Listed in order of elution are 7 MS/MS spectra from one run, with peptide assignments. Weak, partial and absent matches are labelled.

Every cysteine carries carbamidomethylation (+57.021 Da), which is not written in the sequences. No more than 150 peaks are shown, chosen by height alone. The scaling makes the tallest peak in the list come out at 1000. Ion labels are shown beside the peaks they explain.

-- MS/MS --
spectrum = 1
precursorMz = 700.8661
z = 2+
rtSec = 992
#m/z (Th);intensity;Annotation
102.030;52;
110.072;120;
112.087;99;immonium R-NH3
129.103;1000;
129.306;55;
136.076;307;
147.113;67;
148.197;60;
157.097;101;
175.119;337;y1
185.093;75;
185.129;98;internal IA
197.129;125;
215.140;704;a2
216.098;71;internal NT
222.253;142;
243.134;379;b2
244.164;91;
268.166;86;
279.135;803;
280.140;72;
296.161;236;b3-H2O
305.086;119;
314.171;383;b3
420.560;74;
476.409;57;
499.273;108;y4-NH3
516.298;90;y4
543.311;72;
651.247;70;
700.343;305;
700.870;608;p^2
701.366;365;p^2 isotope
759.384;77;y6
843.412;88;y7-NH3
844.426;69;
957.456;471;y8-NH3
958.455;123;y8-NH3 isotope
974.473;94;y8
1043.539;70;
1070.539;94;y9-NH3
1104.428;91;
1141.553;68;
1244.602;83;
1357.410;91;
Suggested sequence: EIAINTNEANRR [95%]

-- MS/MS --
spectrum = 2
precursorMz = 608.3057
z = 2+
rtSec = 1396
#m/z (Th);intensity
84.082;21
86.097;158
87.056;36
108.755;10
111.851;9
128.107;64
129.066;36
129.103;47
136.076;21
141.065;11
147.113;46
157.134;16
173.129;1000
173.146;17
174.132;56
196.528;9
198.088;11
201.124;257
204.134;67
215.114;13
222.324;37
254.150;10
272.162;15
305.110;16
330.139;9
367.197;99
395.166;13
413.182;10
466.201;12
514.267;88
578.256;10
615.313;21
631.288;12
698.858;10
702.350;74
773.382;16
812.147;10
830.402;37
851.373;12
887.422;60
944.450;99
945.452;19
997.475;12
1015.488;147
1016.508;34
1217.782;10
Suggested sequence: not identified

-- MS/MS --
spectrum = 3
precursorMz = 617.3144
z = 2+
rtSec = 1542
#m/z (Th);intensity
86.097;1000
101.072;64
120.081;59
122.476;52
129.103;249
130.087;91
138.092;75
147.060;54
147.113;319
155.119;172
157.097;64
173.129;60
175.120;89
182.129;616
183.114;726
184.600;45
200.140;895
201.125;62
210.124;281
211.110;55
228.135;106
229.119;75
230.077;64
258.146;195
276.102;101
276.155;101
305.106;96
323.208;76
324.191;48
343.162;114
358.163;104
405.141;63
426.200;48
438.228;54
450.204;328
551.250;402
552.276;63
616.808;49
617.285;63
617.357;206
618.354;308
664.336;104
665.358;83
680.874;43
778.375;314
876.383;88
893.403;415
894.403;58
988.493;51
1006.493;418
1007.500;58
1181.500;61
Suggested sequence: not identified

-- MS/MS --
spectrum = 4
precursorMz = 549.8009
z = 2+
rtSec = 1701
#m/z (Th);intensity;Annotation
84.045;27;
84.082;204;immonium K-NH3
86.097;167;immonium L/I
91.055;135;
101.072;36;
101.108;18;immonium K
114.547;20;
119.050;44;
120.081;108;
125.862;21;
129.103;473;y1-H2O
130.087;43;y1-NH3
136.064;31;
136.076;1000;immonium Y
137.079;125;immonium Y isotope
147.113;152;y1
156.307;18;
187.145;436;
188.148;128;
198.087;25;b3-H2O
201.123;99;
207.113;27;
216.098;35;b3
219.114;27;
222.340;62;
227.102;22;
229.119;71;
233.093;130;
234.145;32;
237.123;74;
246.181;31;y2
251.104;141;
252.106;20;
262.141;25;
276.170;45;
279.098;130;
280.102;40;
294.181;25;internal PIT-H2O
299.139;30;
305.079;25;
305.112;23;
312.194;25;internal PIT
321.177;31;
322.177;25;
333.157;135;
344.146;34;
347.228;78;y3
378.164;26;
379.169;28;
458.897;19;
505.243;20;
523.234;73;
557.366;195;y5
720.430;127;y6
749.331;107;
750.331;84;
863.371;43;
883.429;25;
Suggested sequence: GGTYYPITVK [85%]

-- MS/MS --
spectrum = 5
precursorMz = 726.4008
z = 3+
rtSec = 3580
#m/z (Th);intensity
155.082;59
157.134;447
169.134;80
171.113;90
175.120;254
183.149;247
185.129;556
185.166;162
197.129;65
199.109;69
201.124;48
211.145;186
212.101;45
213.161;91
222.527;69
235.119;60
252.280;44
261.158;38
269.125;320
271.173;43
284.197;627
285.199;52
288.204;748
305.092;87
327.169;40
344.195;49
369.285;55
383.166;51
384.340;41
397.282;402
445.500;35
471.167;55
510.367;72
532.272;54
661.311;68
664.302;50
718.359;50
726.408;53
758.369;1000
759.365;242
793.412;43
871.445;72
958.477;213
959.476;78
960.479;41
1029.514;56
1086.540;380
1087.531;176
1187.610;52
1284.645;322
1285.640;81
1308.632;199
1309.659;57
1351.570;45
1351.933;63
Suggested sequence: unassigned

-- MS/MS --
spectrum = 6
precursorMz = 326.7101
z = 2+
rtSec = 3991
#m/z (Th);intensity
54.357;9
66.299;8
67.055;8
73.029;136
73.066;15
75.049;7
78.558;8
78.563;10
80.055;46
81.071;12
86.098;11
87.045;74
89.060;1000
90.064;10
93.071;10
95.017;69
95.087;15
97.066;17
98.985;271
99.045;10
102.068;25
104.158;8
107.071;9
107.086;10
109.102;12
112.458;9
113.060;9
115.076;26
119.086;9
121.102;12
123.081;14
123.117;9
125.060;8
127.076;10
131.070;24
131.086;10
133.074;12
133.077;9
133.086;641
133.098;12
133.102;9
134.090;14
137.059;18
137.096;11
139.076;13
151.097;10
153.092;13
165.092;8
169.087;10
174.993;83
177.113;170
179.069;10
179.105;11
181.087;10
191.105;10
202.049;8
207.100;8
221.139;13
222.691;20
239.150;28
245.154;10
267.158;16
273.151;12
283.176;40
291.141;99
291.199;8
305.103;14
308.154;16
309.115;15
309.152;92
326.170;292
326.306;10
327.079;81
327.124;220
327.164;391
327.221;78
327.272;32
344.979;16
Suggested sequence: unassigned

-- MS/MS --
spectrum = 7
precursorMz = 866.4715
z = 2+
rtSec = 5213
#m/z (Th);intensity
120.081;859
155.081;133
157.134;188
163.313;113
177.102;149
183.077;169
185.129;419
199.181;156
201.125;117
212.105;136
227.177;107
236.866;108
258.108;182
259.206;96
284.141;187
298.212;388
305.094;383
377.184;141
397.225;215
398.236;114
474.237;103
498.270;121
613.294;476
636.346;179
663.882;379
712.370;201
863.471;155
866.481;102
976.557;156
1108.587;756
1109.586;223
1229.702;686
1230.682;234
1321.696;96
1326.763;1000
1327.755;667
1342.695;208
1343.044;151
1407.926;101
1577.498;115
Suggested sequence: no peptide assigned

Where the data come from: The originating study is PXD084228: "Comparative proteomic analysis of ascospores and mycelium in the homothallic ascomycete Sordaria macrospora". The sample was taken from Sordaria macrospora. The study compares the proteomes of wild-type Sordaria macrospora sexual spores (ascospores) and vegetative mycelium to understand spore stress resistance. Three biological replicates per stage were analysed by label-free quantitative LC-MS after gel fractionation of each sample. Conditions of this sample: genotype: wild type; medium: SWG medium. Enzymatic digestion was performed using trypsin. The spectra come from Q Exactive HF, and fragmentation was by HCD.